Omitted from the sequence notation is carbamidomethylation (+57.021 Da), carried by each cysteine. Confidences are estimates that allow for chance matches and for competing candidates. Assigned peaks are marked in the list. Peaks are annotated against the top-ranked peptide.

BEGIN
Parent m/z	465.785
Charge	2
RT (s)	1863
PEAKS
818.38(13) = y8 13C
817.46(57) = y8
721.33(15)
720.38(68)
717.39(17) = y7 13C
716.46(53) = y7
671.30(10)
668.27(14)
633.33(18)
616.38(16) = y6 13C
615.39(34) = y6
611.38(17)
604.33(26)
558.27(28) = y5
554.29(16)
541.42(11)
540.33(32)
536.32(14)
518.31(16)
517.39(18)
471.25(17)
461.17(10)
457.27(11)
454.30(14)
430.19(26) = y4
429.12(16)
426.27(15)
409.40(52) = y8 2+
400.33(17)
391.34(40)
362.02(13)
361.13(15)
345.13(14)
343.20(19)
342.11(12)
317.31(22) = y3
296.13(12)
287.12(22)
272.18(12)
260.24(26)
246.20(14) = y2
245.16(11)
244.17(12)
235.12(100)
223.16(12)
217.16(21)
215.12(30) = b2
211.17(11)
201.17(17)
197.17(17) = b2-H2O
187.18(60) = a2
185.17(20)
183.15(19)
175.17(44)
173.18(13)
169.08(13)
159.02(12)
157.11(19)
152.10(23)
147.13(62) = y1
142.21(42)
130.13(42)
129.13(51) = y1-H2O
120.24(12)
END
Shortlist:
- LTTGQLAVK [0.99]
Modified residues: none
Theoretical neutral mass: 929.5546 Da
Cleavages seen: 8 of 8
From protein: Malto-oligosyltrehalose trehalohydrolase (treZ, I7G8P5)
Protein positions: 392-400
Neutral mass: 929.555 Da
Order not fixed by the main ion series: none

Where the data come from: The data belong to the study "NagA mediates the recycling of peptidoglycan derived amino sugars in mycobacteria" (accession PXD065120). Organism(s): Mycolicibacterium smegmatis. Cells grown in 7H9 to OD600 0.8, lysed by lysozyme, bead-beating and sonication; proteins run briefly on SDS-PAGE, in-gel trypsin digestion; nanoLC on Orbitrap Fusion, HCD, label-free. Experimental condition: material: whole cells; medium: Middlebrook 7H9; time: mid-exponential phase (OD600 0.8); genotype: wild type. Proteolysis: trypsin. Note that the instrument was Orbitrap Fusion. MS2 resolution: low (0.5 m/z tolerance).